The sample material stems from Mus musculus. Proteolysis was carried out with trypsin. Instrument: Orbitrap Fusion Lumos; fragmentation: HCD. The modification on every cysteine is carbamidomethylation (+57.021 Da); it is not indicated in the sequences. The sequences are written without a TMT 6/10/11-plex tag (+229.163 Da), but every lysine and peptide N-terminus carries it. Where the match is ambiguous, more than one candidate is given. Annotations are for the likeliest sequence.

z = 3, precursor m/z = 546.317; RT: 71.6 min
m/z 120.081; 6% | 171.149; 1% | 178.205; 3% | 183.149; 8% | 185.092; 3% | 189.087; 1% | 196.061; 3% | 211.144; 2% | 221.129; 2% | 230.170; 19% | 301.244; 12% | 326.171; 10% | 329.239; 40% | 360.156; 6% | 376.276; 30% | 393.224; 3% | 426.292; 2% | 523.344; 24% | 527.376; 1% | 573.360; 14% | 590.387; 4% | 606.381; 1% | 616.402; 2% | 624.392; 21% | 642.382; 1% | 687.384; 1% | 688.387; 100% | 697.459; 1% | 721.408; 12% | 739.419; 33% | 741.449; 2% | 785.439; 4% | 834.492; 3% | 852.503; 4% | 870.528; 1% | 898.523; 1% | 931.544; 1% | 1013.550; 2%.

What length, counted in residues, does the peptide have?
The peptide has 10 residues.

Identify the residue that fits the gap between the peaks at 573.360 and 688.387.
Spacing 115.027 -> aspartate (D), residue mass 115.027.

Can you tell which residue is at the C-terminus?
Lysine, symbol K.

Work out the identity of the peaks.
376.276 -> y1 | 523.344 -> y2 | 624.392 -> y3 | 739.419 -> y4 | 852.503 -> y5 | 329.239 -> b1 | 426.292 -> b2 | 573.360 -> b3 | 688.387 -> b4 | 785.439 -> b5 | 898.523 -> b6 | 1013.550 -> b7 | 606.381 -> y3-H2O | 721.408 -> y4-H2O | 834.492 -> y5-H2O | 931.544 -> y6-H2O | 301.244 -> a1 | 870.528 -> a6 | 183.149 -> internal-PL-CO | 211.144 -> internal-PL | 326.171 -> internal-DPL | 360.156 -> internal-PFD | 120.081 -> F immonium | 230.170 -> cleaved tag

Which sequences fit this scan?
VPFDPLDTFK
Posterior probability: 0.99